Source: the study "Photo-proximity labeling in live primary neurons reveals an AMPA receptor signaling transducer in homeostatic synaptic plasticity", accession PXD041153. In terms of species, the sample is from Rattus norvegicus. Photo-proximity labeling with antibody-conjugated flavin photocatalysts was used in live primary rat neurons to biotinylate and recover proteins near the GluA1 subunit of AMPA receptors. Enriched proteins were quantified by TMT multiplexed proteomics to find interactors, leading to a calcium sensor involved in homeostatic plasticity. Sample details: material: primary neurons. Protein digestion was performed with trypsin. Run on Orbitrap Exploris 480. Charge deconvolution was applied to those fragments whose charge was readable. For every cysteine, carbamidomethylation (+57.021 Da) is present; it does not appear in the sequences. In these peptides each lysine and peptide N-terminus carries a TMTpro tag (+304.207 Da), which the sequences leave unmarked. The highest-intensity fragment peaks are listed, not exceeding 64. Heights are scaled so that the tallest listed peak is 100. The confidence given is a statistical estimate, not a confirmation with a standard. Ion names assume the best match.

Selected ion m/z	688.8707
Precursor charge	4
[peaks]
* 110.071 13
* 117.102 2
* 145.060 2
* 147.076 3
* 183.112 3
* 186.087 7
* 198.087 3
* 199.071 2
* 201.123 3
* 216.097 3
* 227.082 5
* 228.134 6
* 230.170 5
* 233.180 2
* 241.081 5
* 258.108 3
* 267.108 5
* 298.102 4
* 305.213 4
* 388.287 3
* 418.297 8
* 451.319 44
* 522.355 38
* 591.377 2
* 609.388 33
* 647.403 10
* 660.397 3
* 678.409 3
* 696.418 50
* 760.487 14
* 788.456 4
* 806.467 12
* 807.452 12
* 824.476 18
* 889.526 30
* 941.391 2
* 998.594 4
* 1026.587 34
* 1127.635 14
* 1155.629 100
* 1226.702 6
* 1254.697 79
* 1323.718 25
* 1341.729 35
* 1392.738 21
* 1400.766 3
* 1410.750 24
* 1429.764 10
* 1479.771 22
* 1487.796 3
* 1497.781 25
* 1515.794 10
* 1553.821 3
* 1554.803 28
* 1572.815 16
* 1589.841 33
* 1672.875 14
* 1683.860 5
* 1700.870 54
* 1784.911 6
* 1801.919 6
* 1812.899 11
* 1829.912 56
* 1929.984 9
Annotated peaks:
mz,ion
1155.629,b(7)
1254.697,b(8)
1829.912,b(14)
1700.870,b(13)
696.418,y(4)
451.319,y(1)
522.355,y(2)
1341.729,b(9)
1026.587,b(6)
609.388,y(3)
889.526,b(5)
1554.803,b(12)-18
1497.781,b(11)-18
1323.718,b(9)-18
1410.750,b(10)-18
824.476,y(5)
1572.815,b(12)
1127.635,a(7)
760.487,b(4)
1672.875,a(13)
110.071,immonium H
807.452,y(5)-17
806.467,y(5)-18
1812.899,b(14)-17
1515.794,b(11)
647.403,b(3)
418.297,b(1)
186.087,int. GQ
228.134,int. VQ
1226.702,a(8)
1801.919,a(14)
1683.860,b(13)-17
267.108,int. EH
998.594,a(6)
305.213,whole tag
216.097,int. QS
678.409,y(4)-18
198.087,int. QS-18
1487.796,a(11)
258.108,int. QE
145.060,int. SG
591.377,y(3)-18
Possible sequences: {"ITQIEHEVSSSGQEVQSSAK": "99%"}
Modifications: only the fixed ones
Molecular formula: C104[13C]14H196N28[15N]4O42
Theoretical neutral mass: 2751.4536 Da
Error: +0.0 ppm
Intensity explained: 85%
Cleavages seen: 17 of 19
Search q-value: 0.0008
Protein: Keratin, type I cytoskeletal 9 (KRT9, P35527)
Species: Homo sapiens
Precursor neutral mass: 2751.454 Da
Termini: one end was not made by the enzyme